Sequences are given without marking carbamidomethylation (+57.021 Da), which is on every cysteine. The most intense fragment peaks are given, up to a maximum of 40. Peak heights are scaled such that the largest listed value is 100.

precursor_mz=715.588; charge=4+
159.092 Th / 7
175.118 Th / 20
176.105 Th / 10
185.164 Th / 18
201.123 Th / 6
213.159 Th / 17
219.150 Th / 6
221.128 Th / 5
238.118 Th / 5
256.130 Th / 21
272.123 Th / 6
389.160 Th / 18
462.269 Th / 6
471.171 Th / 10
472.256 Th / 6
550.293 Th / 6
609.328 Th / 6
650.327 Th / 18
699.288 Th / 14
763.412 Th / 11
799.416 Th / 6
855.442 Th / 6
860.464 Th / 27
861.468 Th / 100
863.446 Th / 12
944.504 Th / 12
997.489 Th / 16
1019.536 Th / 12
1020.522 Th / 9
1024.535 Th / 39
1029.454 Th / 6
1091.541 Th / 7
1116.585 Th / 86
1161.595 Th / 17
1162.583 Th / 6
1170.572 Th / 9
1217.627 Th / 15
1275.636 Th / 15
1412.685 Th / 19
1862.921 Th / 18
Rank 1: GDVFTCSVMHEALHNHYTQK[Acetyl]SISR (85%)
Formula: C122H187N37O39S2
Bonds covered: 12 of 23
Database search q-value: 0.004
Annotation:
175.118: y1
201.123: int(SI)
272.123: b3
462.269: y4
861.468: y7
863.446: y14^2
997.489: y16^2
1024.535: y8
1161.595: y9
1170.572: y19^2
1275.636: y10
1412.685: y11
1862.921: y15

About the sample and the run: Species in the dataset: Homo sapiens and Mus musculus. Digestion: trypsin. The experiment used Orbitrap Fusion Lumos as its mass spectrometer. Multiply charged fragments may be listed at their singly charged m/z, since the data were charge-deconvoluted.